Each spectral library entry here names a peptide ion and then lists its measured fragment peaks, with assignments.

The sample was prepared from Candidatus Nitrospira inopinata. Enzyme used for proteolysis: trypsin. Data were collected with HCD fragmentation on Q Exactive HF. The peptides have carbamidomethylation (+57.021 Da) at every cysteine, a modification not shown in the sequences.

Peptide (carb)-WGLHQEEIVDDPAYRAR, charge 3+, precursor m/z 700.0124
159.092 6 W immonium
173.056 3
175.119 11 y1
178.054 5
210.026 4
244.109 3
266.125 3 internal HQ
272.125 3
287.114 4 b2
308.172 3 internal GLH
358.695 5 y6-17^2+
367.210 100 y6^2+
424.723 13 y7^2+
494.252 4
546.808 3
547.057 3
551.317 3
566.946 10 y14^3+
572.820 3
619.331 3 y5-17
623.649 3 y16^3+
623.983 4 y16^3+ iso1
654.374 6
678.379 3
679.999 8
685.673 13
694.333 3 precursor-17^3+
716.383 4 y6-17
717.353 7 y12^2+
728.739 8
733.411 13 y6
772.379 4 y13-18^2+
772.872 5 y13-17^2+
781.385 11 y13^2+
819.113 3
849.914 9 y14^2+
934.970 3 y16^2+
935.471 5 y16^2+ iso1
966.415 4
1322.605 5
Certainty: very likely